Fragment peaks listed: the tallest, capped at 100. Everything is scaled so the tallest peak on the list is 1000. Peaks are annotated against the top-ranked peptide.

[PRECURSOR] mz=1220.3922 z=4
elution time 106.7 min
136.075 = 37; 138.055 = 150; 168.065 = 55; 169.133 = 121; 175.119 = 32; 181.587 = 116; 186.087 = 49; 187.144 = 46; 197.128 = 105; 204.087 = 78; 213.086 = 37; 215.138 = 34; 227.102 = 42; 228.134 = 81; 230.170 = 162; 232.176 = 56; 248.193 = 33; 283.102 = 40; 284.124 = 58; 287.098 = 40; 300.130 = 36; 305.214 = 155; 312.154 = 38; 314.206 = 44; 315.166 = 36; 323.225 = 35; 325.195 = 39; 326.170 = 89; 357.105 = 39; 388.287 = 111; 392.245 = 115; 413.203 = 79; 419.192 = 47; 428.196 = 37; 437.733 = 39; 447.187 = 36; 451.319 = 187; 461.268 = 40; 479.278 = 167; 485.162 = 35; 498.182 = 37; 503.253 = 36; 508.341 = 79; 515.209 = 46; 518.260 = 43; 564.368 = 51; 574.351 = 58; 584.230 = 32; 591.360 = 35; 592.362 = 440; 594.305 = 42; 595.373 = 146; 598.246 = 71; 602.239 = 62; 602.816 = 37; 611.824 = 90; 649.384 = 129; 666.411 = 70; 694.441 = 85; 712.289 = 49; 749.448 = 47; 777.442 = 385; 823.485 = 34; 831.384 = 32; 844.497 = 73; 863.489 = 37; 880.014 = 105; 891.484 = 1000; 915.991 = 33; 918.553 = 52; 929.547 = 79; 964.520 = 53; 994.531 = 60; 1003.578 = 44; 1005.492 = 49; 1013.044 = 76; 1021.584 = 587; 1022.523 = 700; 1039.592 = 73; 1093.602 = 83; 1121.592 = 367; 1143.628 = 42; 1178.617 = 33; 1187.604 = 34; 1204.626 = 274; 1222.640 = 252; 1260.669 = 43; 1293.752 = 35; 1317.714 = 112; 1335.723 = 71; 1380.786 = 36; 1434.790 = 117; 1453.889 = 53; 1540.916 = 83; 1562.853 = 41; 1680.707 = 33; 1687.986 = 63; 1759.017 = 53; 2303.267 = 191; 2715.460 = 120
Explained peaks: 451.319 [y1 +K[TMTpro]], 508.341 [y2 +G], 595.373 [y3 +S], 694.441 [y4 +V], 823.485 [y5 +E], 1021.584 [y7 +PT], 1453.889 [y8 +K[TMTpro]], 1540.916 [y9 +S], 1687.986 [y10 +F], 844.497 [y10++], 1759.017 [y11 +A], 880.014 [y11++], 929.547 [y12++ +V], 1039.592 [y14++ +GY], 1260.669 [y18++], 392.245 [b1 +[TMTpro]-S], 479.278 [b2 +S], 592.362 [b3 +I], 649.384 [b4 +G], 777.442 [b5 +Q], 891.484 [b6 +N], 1022.523 [b7 +M], 1121.592 [b8 +V], 1222.640 [b9 +T], 1335.723 [b10 +I], 1434.790 [b11 +V], 1562.853 [b12 +Q], 1003.578 [y7-H2O], 1143.628 [y16-H2O++], 461.268 [b2-H2O], 574.351 [b3-H2O], 1005.492 [b7-NH3], 1204.626 [b9-H2O], 1317.714 [b10-H2O], 564.368 [a3], 749.448 [a5], 863.489 [a6], 994.531 [a7], 1093.602 [a8], 169.133 [int PV-CO], 186.087 [int GQ], 187.144 [int TI-CO], 197.128 [int PV], 213.086 [int DP], 215.138 [int TI], 227.102 [int PE], 228.134 [int VQ], 284.124 [int PEG], 300.130 [int GQN], 312.154 [int DPV], 314.206 [int VTI], 315.166 [int VQS], 326.170 [int LDP], 413.203 [int PVES], 447.187 [int PEGY], 136.075 [imm. Y], 305.214 [cleaved tag]
Match: [TMTpro]-SSIGQNMVTIVQSNGNLDPVESPEGYVAFSK[TMTpro]PTEVSGK[TMTpro] (confidence 99%)
Modifications: a TMTpro tag on the N-terminus, a TMTpro tag on K31 and a TMTpro tag on K38; Monoisotopic mass: 4877.5579 Da; Share of listed intensity explained: 75%; Cleavages seen: 25 of 37; Source protein: Transferrin receptor protein 1 (Tfrc, Q62351); Protein positions: 196-233; Species: Mus musculus; Order not shown by the fragments: S13-V20, E21-E24, G25-Y26, P32-T33

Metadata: Taxon: Mus musculus. Sample conditions: material: chondrocytes; extract: total protein (unenriched); fraction: 04. Digestion of the proteins employed trypsin. Instrument used: Orbitrap Fusion Lumos.